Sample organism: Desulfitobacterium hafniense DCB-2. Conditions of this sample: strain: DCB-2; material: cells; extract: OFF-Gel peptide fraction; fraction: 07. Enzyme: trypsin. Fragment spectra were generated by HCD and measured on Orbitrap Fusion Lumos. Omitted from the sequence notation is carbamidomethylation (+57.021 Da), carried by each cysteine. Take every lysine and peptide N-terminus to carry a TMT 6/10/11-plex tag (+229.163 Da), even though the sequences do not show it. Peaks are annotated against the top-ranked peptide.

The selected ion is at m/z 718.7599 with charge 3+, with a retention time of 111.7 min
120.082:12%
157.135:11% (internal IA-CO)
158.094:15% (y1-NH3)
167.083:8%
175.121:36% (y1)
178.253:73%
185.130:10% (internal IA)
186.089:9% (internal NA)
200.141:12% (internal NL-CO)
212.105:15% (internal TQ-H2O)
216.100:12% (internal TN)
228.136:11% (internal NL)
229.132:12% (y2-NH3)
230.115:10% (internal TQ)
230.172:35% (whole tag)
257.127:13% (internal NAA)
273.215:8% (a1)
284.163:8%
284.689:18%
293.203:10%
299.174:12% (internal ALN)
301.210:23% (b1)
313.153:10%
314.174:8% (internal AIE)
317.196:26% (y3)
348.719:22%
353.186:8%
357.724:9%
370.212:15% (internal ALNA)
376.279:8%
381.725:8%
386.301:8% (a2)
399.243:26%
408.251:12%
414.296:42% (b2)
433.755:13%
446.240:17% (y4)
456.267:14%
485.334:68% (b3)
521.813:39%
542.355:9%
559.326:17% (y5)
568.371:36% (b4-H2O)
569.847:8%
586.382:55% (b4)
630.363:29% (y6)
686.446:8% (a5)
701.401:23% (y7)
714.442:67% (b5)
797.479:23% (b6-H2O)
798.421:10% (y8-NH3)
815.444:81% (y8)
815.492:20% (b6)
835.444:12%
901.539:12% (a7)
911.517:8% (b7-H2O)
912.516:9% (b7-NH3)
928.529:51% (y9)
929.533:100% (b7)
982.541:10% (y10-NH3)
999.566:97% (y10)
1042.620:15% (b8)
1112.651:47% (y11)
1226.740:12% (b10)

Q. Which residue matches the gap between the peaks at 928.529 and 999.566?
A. The interval measures 71.037 and matches alanine (A), residue mass 71.037.

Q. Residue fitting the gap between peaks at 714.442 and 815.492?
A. Measured gap 101.050 versus residue mass 101.048: a match to threonine (T).

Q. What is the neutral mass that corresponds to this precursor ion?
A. First m/z − 1.00728, then × 3: 2153.258 Da.

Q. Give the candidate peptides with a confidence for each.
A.
#1 AIATQTNLLALNAAIEAAR (99%)